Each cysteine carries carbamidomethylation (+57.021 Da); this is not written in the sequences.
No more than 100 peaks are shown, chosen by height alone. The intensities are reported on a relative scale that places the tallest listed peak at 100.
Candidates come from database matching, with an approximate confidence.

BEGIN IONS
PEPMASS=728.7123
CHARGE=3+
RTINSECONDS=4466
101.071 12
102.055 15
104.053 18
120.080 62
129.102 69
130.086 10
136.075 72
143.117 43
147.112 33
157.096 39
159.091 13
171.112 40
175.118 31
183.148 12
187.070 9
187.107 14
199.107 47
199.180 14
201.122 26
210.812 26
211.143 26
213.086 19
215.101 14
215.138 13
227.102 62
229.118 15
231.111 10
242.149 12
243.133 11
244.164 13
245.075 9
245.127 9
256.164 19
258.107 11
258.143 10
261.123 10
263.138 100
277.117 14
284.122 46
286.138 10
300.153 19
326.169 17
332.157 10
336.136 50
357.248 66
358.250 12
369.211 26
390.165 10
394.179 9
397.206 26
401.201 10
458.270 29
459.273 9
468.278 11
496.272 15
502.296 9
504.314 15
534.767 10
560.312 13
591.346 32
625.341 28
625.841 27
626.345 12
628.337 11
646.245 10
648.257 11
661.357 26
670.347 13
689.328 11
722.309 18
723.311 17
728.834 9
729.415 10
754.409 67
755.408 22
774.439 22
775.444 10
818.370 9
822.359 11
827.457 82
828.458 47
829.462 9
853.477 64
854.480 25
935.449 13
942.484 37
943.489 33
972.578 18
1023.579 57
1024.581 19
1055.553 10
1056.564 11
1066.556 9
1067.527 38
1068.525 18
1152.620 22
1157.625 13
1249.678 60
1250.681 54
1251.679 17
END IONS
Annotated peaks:
- y1 +K, 147.112
- y3 +PI, 357.248
- y4 +F, 504.314
- y5 +S, 591.346
- y6 +Y, 754.409
- y7 +V, 853.477
- y9 +GI, 1023.579
- y10 +E, 1152.620
- y11 +P, 1249.678
- y11++, 625.341
- b2 +GV, 157.096
- b3 +V, 256.164
- b9, 822.359
- b10 +I, 935.449
- y1-NH3, 130.086
- a2, 129.102
- internal-PEG, 284.122
- internal-EGI, 300.153
- internal-SFP, 332.157
- internal-GIPE, 397.206
- internal-VVSD, 401.201
- internal-PEGIV, 496.272
- immonium E, 102.055
- immonium F, 120.080
- immonium Y, 136.075
- y3 M+1, 358.250
- y11++ M+1, 625.841
- y11++ M+2, 626.345
- y6 M+1, 755.408
- y7 M+1, 854.480
- y9 M+1, 1024.581
- y11 M+1, 1250.681
- y11 M+2, 1251.679
Potential peptides:
1) GVVSDGSYGIPEGIVYSFPIK (confidence 99%)
Modifications: none | Molecular formula: C102H154N22O31 | Matched intensity: 44% | Backbone bonds with an ion: 12 of 20 | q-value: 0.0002 | Protein match: Malate dehydrogenase (LOC116288374, A0A6P8HEL0) | Residues: 270-290 | Observed mass: 2183.115 Da | Peptide ends: one end was not made by the enzyme

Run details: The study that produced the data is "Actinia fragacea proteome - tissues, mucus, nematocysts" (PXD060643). Sample species: Actinia fragacea. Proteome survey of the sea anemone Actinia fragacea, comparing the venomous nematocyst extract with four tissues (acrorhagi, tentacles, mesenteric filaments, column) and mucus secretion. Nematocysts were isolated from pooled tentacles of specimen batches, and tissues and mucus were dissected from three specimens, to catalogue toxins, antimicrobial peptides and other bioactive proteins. Conditions of this sample: extract: SDT buffer protein extract, trypsin digest. The protease used was trypsin. Data acquired on Q Exactive HF.